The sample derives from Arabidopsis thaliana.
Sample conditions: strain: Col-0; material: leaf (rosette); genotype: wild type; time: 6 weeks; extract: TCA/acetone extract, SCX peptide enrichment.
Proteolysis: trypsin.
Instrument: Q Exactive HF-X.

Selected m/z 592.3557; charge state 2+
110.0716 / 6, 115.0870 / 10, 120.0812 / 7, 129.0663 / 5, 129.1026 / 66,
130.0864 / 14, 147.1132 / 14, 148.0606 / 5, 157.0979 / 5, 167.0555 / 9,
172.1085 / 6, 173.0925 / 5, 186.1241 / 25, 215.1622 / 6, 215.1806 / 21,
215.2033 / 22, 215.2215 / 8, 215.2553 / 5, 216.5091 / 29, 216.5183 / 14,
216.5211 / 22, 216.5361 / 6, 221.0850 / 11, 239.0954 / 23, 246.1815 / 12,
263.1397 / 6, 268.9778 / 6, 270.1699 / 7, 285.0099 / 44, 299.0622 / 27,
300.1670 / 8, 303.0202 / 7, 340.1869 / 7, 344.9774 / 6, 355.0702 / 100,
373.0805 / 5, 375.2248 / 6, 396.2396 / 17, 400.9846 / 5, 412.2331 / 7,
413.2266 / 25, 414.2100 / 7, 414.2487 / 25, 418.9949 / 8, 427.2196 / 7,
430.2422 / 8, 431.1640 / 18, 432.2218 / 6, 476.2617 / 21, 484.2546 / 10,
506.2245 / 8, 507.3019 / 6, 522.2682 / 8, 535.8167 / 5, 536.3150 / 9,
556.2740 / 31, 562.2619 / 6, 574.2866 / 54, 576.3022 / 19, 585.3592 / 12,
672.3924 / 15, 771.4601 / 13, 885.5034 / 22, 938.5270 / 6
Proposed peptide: IGKNVSPIEVK [confident]
Calculated monoisotopic mass: 1182.6972 Da
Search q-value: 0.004
Observed mass: 1182.697 Da
What each peak is: 129.1026 y1-H2O | 130.0864 y1-NH3 | 147.1132 y1 | 246.1815 y2 | 340.1869 b7-NH3²⁺ | 375.2248 y3 | 396.2396 b8-H2O²⁺ | 507.3019 y9²⁺ | 535.8167 y10²⁺ | 585.3592 y5 | 672.3924 y6 | 771.4601 y7 | 885.5034 y8 | 938.5270 b9